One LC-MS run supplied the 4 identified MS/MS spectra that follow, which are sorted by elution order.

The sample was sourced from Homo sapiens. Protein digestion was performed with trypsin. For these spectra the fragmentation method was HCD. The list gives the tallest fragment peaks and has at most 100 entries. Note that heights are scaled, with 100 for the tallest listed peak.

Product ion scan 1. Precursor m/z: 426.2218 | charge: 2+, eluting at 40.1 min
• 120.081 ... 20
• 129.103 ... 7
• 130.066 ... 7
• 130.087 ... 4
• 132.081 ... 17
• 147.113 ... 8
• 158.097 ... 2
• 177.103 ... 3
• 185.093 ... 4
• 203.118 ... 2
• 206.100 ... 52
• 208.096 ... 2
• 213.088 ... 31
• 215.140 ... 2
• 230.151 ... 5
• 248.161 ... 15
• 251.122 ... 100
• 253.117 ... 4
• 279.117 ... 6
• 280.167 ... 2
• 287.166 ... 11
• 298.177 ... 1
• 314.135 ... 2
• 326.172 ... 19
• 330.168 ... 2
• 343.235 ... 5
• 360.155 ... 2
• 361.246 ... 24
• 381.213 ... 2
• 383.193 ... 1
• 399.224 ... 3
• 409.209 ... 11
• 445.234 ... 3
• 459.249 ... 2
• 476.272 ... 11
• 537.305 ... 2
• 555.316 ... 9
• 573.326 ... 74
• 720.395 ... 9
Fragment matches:
F immonium: 120.081
y1-H2O: 129.103
y1-NH3: 130.087
y1: 147.113
internal-PD-CO: 185.093
internal-PD: 213.088
internal-LT: 215.140
y2-H2O: 230.151
y2: 248.161
a2: 251.122
b2: 279.117
y5++: 287.166
internal-PDL: 326.172
internal-DLT: 330.168
y3-H2O: 343.235
internal-FPD: 360.155
y3: 361.246
y4-NH3: 459.249
y4: 476.272
y5-H2O: 555.316
y5: 573.326
y6: 720.395
Candidate peptides: {"MFPDLTK": "99%"}
Elemental formula: C39H62N8O11S
Theoretical neutral mass: 850.4259 Da

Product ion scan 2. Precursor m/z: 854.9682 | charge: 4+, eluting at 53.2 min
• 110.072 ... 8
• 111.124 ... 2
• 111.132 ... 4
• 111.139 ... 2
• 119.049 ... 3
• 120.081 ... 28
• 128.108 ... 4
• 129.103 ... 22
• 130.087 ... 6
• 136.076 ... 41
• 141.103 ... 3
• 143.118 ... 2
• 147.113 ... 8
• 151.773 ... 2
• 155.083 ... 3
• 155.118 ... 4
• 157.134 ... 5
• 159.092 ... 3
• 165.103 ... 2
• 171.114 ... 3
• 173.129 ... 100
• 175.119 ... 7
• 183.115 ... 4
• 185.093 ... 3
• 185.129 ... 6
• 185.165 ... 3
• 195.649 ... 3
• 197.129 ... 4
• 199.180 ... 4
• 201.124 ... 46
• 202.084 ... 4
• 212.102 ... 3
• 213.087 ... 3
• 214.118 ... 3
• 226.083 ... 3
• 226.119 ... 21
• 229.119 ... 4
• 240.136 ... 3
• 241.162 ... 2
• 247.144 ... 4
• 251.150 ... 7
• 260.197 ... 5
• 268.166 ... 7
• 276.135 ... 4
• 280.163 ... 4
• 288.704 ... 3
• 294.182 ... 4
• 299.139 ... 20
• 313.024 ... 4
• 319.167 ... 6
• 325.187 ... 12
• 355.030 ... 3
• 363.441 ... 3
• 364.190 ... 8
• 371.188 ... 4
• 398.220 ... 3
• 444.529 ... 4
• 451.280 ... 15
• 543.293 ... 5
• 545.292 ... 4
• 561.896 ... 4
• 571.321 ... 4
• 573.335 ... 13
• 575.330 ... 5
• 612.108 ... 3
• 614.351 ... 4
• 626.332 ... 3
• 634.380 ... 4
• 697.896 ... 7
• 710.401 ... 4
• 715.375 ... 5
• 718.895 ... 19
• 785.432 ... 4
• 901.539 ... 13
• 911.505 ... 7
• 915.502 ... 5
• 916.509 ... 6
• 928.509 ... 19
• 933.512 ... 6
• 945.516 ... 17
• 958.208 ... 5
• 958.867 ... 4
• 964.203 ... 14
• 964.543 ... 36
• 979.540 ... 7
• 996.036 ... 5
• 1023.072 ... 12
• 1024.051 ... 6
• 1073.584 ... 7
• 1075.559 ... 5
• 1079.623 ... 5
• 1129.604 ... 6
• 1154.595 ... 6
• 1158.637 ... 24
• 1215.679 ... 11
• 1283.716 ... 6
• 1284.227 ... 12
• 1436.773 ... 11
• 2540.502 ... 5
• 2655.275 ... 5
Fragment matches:
H immonium: 110.072
F immonium: 120.081
y1-H2O: 129.103
y1-NH3: 130.087
Y immonium: 136.076
internal-LG-CO: 143.118
y1: 147.113
internal-PG: 155.083
internal-LG: 171.114
a2: 173.129
b2-H2O: 183.115
b2: 201.124
internal-PQ: 226.119
internal-HL: 251.150
y2: 260.197
internal-PGL: 268.166
internal-FQ: 276.135
internal-PQV: 325.187
b3: 364.190
y8++: 451.280
internal-PGLFQ: 543.293
internal-PQVHL: 575.330
y5: 634.380
y8: 901.539
y17++: 915.502
y28+++: 964.203
y28+++ M+1: 964.543
y19++: 979.540
y20++: 1023.072
y21++: 1079.623
y23++: 1158.637
y25++: 1283.716
y25++ M+1: 1284.227
y28-H2O++: 1436.773
Candidate peptides: {"TVYYPQVHLGTISGAGMVRPTSVTPGLFQVLK": "90%"}
Elemental formula: C157H250N40O43S
Theoretical neutral mass: 3415.8326 Da

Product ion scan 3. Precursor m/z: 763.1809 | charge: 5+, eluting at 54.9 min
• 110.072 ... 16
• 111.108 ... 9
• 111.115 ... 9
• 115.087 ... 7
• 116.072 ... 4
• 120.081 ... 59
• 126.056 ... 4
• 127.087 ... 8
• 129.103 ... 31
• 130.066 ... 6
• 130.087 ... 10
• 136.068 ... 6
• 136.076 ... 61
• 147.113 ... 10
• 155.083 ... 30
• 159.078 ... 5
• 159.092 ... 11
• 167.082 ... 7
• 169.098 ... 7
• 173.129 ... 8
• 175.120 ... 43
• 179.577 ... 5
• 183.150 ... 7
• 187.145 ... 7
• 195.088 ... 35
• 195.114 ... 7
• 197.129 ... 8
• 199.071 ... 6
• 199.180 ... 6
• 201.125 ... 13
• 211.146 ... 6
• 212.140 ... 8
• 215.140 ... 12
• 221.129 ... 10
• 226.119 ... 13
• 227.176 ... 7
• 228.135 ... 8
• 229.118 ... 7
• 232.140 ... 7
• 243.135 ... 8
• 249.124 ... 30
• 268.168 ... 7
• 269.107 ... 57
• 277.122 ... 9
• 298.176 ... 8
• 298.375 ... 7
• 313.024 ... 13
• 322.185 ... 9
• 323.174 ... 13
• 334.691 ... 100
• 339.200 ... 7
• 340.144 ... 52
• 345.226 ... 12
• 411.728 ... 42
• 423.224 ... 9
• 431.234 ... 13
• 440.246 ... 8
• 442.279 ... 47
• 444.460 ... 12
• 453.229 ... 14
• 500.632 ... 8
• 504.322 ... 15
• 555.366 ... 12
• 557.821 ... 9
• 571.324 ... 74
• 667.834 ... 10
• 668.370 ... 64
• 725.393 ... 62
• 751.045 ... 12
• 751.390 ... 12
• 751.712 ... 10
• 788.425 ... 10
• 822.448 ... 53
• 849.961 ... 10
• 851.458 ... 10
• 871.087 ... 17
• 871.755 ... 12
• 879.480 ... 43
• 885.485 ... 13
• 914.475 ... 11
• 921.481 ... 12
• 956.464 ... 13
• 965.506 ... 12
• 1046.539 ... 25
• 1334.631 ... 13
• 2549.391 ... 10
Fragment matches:
H immonium: 110.072
F immonium: 120.081
internal-GP-CO: 127.087
internal-GP: 155.083
W immonium: 159.092
internal-PA: 169.098
internal-IS-CO: 173.129
y1: 175.120
internal-PP: 195.114
internal-IS: 201.125
internal-EL-CO: 215.140
internal-PQ: 226.119
y2: 232.140
internal-EL: 243.135
internal-PAV: 268.168
b2: 269.107
internal-PPQ: 323.174
y6++: 334.691
b3: 340.144
y3: 345.226
y8++: 411.728
y9-H2O++: 431.234
y9++: 440.246
b4: 453.229
y5: 571.324
y6: 668.370
y7: 725.393
y8: 822.448
y9: 879.480
Candidate peptides: {"MHAISGWQAFFPMHFQAFHPAVAPPQGPGPPELGR isolated at M+1": "85%"}
Elemental formula: C179H252N48O42S2
Theoretical neutral mass: 3809.8500 Da

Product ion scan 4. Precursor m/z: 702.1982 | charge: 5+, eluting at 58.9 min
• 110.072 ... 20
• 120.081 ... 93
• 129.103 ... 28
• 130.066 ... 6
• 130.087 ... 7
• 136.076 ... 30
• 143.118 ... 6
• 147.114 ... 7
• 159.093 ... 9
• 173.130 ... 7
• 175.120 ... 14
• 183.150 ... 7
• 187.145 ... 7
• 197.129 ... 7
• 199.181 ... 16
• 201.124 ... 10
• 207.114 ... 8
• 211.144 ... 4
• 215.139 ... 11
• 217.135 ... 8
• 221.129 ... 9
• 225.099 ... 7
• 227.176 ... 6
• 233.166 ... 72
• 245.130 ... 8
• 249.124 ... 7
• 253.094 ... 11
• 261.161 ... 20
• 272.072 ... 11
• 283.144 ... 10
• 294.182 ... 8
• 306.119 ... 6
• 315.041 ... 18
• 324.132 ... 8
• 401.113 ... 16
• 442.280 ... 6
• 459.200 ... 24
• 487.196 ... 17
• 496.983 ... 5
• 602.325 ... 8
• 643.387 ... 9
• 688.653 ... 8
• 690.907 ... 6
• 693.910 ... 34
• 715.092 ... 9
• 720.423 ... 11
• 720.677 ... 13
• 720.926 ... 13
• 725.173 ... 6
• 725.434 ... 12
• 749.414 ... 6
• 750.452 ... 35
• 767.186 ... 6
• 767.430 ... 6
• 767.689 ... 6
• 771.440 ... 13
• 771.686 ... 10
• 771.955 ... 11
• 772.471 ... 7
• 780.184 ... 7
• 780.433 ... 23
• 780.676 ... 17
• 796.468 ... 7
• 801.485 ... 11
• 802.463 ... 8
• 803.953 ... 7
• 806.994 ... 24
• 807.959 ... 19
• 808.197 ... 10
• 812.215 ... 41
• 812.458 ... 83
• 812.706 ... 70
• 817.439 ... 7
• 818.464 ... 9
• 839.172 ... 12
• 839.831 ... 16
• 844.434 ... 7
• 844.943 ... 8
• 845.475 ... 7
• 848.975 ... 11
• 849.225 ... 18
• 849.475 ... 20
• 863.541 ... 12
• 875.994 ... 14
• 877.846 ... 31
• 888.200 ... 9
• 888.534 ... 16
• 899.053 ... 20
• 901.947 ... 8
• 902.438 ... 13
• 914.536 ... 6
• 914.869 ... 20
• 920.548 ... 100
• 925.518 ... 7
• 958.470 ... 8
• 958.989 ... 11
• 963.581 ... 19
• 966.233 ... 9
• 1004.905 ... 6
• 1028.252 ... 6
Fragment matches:
H immonium: 110.072
F immonium: 120.081
y1-H2O: 129.103
y1-NH3: 130.087
Y immonium: 136.076
y1: 147.114
a2: 233.166
b2: 261.161
internal-ADH: 324.132
internal-YADH: 487.196
y21+++: 801.485
y22+++: 839.172
y23+++: 888.200
y23+++ M+1: 888.534
y24+++: 920.548
y25+++: 966.233
y27+++: 1028.252
Candidate peptides: {"LFYADHPFIFLVRDTQSGSLLFIGRLVRPK isolated at M+1": "90%"}
Elemental formula: C167H257N43O40
Theoretical neutral mass: 3504.9398 Da